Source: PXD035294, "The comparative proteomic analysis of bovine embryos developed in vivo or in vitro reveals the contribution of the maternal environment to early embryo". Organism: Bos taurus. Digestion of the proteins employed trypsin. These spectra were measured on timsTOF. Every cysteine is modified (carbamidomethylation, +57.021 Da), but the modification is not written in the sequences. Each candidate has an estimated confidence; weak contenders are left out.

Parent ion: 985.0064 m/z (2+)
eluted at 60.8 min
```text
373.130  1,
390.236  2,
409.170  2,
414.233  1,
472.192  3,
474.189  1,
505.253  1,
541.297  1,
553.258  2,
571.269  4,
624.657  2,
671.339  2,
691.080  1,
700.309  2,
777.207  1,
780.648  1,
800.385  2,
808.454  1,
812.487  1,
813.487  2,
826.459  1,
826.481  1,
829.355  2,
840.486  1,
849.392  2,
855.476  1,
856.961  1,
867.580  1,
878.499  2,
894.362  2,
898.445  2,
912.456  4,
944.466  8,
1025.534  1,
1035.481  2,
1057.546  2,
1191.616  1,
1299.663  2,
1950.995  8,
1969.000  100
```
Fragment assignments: {"y3": 390.24, "b4": 472.19, "y4": 505.25, "b5-H2O": 553.26, "b5": 571.27, "y6-H2O": 671.34, "b8": 912.46, "y9": 944.47, "b9": 1025.53, "y10": 1057.55, "b11-H2O": 1191.62, "y12": 1299.66, "prec": 1969.00}
Candidate sequences:
* EEVNVVEILPSASPDDKK: high
Modifications: none | Monoisotopic mass: 1968.0052 Da | Mass error: -3.5 ppm | Matched intensity: 74% | Bonds covered: 7 of 17 | Protein's organism: Bos taurus | Measured neutral mass: 1967.998 Da | Residues the ladder does not order: E1-N4, E7-I8, P10-P14, D16-K18